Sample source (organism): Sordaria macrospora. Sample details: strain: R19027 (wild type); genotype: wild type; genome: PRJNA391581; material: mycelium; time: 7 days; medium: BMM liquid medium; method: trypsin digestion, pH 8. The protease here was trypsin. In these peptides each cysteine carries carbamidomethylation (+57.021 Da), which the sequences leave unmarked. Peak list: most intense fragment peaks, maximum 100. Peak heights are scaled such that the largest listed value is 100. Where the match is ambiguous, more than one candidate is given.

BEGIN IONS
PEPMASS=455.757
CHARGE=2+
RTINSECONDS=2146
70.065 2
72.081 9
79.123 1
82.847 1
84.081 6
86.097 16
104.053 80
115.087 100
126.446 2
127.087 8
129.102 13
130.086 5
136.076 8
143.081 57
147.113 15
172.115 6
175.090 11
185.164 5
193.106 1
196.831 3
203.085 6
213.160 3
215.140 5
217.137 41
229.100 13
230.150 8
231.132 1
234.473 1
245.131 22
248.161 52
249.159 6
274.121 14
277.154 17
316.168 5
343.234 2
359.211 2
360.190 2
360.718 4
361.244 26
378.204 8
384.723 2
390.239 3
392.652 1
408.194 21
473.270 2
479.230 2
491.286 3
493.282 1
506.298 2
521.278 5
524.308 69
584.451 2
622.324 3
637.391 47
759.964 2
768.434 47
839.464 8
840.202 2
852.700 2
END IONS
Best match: AAMIYLTK (prob. 99%)
Bonds covered: 7 of 7; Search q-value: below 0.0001; Protein: Uncharacterized protein (SMACR_09397, A0A8S8ZFY6); Taxon: Sordaria macrospora; Observed mass: 909.499 Da
Explained peaks:
  84.081 K-NH3 immonium
  86.097 L/I immonium
  104.053 M immonium
  115.087 a2
  129.102 y1-H2O
  130.086 y1-NH3
  136.076 Y immonium
  143.081 b2
  147.113 y1
  175.090 int(AM-CO)
  203.085 int(AM)
  215.140 int(LT)
  217.137 int(MI-CO)
  230.150 y2-H2O
  231.132 y2-NH3
  245.131 int(MI)
  248.161 y2
  249.159 int(IY-CO)
  274.121 b3
  277.154 int(IY)
  316.168 int(AMI)
  343.234 y3-H2O
  360.190 int(YLT-H2O)
  361.244 y3
  378.204 int(YLT)
  384.723 y6 2+
  390.239 int(IYL)
  408.194 int(MIY)
  479.230 int(AMIY)
  491.286 int(IYLT)
  506.298 y4-H2O
  521.278 int(MIYL)
  524.308 y4
  637.391 y5
  768.434 y6
  839.464 y7